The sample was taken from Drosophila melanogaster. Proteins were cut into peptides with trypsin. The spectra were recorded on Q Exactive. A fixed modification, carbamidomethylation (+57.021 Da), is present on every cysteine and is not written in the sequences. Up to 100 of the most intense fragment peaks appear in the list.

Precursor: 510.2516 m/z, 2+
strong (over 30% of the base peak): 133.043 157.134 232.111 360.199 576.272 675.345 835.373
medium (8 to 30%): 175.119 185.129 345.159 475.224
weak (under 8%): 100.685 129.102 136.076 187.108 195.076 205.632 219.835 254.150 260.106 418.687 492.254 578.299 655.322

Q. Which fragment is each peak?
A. y1 +R at 175.119; y3 +GQ at 360.199; y4 +D at 475.224; y5 +T at 576.272; y6 +V at 675.345; y7 +C at 835.373; b2 +AI at 185.129; b3 +C at 345.159; a2 at 157.134; CV-CO internal at 232.111; CV internal at 260.106; imm C(cam) at 133.043

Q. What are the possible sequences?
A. AICVTDGQR, 0.99

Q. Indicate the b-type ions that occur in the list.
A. b2 and b3.

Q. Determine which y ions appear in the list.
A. y1, y3, y4, y5, y6 and y7.

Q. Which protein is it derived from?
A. Malic enzyme (Menl-1, Q86NT5), residues 179 to 187.

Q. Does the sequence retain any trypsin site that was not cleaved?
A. No missed sites.